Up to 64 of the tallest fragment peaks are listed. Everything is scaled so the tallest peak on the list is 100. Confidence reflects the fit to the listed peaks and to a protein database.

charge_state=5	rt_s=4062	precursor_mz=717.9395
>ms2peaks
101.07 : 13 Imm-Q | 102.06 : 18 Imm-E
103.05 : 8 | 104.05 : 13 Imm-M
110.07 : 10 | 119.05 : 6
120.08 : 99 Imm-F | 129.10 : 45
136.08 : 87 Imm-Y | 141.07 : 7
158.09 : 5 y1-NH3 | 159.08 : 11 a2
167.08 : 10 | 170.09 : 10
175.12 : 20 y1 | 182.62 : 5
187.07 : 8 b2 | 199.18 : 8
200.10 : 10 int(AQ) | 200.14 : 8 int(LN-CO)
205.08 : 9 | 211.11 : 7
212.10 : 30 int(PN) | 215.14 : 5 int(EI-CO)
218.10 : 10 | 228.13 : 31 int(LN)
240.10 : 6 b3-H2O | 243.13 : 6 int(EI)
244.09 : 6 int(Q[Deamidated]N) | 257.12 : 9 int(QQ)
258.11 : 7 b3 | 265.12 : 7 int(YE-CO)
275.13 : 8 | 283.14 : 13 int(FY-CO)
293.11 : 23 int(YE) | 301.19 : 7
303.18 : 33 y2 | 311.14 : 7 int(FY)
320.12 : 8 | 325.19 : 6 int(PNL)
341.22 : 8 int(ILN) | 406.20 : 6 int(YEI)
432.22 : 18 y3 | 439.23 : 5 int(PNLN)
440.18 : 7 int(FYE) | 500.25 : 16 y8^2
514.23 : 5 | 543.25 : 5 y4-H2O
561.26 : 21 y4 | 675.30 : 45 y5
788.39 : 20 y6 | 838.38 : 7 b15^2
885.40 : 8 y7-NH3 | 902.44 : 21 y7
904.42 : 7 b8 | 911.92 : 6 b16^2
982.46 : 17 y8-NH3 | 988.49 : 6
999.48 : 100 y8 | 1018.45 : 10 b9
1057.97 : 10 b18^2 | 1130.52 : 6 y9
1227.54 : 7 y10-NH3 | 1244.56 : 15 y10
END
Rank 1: ADAQQ[Deamidated]NKFNKDQQSAFYEILNMPNLNEEQR isolated at M+1
ID confidence: high
Chemical formula: C153H234N44O54S; Theoretical neutral mass: 3583.6638 Da; Share of listed intensity explained: 83%; Bonds covered: 17 of 29; From protein: Immunoglobulin G-binding protein A (spa, P38507); Location: 93-122; Organism: Staphylococcus aureus

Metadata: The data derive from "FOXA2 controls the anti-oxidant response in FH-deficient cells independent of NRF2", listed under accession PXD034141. Biological source: Mus musculus. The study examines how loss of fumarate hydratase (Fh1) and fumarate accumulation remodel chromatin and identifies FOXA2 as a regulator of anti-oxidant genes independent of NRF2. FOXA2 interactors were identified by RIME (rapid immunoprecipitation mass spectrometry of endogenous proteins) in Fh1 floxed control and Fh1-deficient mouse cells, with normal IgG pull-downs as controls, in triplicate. The sample: strain: Fh1-/- clone 1 cell line; material: cells; genotype: Fh1 knockout; treatment: normal IgG pull-down; time: 48 hours culture; extract: RIME immunoprecipitation, on-bead tryptic digest. Digestion was done with trypsin. Mass spectrometer Q Exactive HF, fragmentation HCD.